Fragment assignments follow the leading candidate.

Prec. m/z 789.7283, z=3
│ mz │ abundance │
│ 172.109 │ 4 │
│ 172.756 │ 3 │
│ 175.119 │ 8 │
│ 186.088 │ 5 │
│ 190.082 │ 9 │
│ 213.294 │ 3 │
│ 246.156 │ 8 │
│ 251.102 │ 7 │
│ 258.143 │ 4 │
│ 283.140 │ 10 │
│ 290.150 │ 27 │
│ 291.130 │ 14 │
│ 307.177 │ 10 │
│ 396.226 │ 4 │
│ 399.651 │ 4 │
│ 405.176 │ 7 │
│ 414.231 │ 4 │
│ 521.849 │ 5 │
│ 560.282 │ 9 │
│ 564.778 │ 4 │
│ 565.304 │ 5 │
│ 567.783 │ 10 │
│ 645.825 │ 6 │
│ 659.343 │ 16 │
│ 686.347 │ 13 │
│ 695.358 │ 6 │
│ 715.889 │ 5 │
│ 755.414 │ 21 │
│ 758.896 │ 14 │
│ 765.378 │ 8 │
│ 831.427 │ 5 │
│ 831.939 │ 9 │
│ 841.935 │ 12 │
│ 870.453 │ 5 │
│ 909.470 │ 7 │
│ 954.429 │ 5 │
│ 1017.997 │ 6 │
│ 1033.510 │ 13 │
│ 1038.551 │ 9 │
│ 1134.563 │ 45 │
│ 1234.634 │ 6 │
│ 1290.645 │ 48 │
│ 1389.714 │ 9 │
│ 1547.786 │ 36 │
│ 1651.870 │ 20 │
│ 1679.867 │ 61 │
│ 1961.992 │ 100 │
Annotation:
  175.119 y1
  258.143 internal-VSA
  307.177 a2
  405.176 b3-NH3
  567.783 b11++
  645.825 y12++
  686.347 y13-H2O++
  695.358 y13++
  755.414 y7
  765.378 y15-H2O++
  870.453 y8
  909.470 y18++
  954.429 b18++
  1033.510 y9
  1134.563 b11
  1290.645 y12
  1389.714 y13
  1547.786 y15
Best candidate: K[Carbamyl]YSQGNVSAVGVTYDGHTALTR 80%; alternatively [Carbamyl]-KYSQGNVSAVGVTYDGHTALTR 10%
From protein: Lysyl endopeptidase (prpL, Q9HWK6)
Species: Pseudomonas aeruginosa
Measured neutral mass: 2366.163 Da

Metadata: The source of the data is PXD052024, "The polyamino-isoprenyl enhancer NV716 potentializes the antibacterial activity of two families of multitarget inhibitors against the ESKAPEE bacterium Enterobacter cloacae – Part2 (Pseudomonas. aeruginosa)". The sample comes from Pseudomonas aeruginosa BWHPSA046. Sample conditions: strain: PAO1; material: total cell lysate; extract: streptavidin enrichment of desthiobiotin-clicked proteins. Enzyme: trypsin. Instrument for these spectra: Q Exactive Plus. Charge deconvolution was applied to those fragments whose charge was readable.